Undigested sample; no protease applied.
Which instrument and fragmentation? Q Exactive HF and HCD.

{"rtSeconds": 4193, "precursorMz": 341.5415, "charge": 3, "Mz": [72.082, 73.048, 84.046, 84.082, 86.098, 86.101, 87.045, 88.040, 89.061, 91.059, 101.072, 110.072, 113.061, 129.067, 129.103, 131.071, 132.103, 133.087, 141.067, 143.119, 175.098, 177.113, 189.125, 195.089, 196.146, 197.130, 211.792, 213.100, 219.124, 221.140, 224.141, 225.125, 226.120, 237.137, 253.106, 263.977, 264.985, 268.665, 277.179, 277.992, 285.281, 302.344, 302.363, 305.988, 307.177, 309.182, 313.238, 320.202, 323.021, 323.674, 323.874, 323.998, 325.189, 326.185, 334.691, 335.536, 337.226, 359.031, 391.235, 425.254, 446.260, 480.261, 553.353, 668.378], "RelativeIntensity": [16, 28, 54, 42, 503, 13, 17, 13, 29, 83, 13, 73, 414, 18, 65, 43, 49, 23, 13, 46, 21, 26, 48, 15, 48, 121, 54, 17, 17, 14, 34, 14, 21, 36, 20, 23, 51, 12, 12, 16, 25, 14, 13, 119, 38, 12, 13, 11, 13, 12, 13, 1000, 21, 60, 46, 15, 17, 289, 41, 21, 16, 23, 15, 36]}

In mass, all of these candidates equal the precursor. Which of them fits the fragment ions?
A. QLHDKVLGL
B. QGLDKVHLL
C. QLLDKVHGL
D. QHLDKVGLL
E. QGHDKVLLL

C
Matched b and y ions per candidate: 4 for A, 2 for B, 10 for C, 2 for D and 2 for E.

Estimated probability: 99%
Fragment ions:
72.082 immonium V
84.046 immonium Q-NH3
84.082 immonium K-NH3
86.098 immonium L/I
88.040 immonium D
101.072 a1
110.072 immonium H
132.103 y1
189.125 y2
224.141 b2-H2O
225.125 b2-NH3
268.665 y5-NH3^2
277.179 y5^2
326.185 y3
334.691 y6^2
335.536 p-H2O^3
337.226 b3-H2O
391.235 y7^2
425.254 y4
446.260 b8^2
480.261 internal DKVH
553.353 y5
668.378 y6